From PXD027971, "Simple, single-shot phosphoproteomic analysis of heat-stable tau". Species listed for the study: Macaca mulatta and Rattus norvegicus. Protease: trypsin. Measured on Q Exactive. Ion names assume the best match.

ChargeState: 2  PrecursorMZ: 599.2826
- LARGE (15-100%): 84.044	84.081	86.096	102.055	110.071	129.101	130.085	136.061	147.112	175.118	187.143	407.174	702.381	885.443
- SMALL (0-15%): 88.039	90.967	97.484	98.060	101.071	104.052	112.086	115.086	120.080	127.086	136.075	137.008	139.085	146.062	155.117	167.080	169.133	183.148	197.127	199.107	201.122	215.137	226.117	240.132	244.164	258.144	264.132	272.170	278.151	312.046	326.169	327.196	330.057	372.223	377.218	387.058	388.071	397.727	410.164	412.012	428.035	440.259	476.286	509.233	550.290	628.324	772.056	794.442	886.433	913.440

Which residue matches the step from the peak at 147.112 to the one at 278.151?
The gap comes to 131.039. The residue that fits is methionine (M), residue mass 131.040.

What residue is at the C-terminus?
Residue: lysine (K).

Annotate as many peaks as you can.
147.112 [y1] | 278.151 [y2] | 377.218 [y3] | 476.286 [y4] | 702.381 [y6] | 215.137 [b2] | 129.101 [y1-H2O] | 130.085 [y1-NH3] | 885.443 [y8-H3PO4] | 197.127 [b2-H2O] | 187.143 [a2] | 550.290 [precursor-H3PO4++] | 326.169 [internal PEV] | 84.044 [imm(E-H2O)] | 84.081 [imm(K-NH3)] | 86.096 [imm(L/I)] | 102.055 [imm(E)] | 104.052 [imm(M)]

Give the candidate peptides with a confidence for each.
TIS[Phospho]NPEVVMK
Assignment confidence: very high, 98%

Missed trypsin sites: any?
No, none.

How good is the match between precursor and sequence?
Calc. m/z 599.2829, error -0.5 ppm.

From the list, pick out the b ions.
b2.